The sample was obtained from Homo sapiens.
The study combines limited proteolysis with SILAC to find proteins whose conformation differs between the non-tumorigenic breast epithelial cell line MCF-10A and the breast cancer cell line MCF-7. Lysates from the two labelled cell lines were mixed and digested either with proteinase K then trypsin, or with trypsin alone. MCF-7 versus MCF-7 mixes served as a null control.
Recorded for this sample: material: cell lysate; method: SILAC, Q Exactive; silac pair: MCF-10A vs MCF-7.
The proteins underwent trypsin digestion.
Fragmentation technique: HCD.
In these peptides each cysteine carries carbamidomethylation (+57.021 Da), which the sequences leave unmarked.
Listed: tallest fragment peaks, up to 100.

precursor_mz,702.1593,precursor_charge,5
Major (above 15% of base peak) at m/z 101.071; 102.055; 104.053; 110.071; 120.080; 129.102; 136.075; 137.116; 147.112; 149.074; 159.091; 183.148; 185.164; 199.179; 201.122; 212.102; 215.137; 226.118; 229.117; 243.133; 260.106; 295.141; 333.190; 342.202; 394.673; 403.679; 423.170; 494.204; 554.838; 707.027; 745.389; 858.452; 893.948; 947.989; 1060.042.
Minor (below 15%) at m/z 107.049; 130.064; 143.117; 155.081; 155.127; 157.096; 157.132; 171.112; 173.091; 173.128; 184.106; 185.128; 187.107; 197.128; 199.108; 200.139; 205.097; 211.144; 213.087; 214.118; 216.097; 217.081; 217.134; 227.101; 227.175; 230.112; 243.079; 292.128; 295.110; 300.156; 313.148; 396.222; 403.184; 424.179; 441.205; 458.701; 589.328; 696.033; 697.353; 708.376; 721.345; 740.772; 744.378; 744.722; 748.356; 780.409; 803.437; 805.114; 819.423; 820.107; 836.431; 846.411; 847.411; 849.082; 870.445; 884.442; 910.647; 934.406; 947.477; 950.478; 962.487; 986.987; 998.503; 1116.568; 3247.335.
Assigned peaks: {"147.112": "y(1)", "333.190": "y(2)", "870.445": "y(6)", "998.503": "y(7)", "947.477": "y(15)^2", "1060.042": "y(17)^2", "707.027": "y(17)^3", "1116.568": "y(18)^2", "744.722": "y(18)^3", "858.452": "y(21)^3", "260.106": "b(2)", "423.170": "b(3)", "494.204": "b(4)", "934.406": "b(8)", "129.102": "y(1)-18", "216.097": "y(3)-17^2", "243.079": "b(2)-17", "295.141": "int PNT-18", "313.148": "int PNT", "342.202": "int VEI", "396.222": "int LPQG", "441.205": "int PNTQ", "101.071": "Imm-Q", "102.055": "Imm-E", "104.053": "Imm-M", "110.071": "Imm-H", "120.080": "Imm-F", "136.075": "Imm-Y", "159.091": "Imm-W"}
Assignment: MQYAPNTQVEILPQGHESPIFKQFFKDWK
Estimated confidence: 90%
Mods: none
Molecular formula: C164H240N40O44S
Theoretical neutral mass: 3505.7493 Da
Precursor error: +3.1 ppm
Share of listed intensity explained: 51%
Source protein: Macrophage-capping protein (CAPG, P40121)
Species: Homo sapiens
Order not shown by the fragments: M1-Q2, P5-Q8, V9-I11, P13-Q14, G15-K22, F24-D27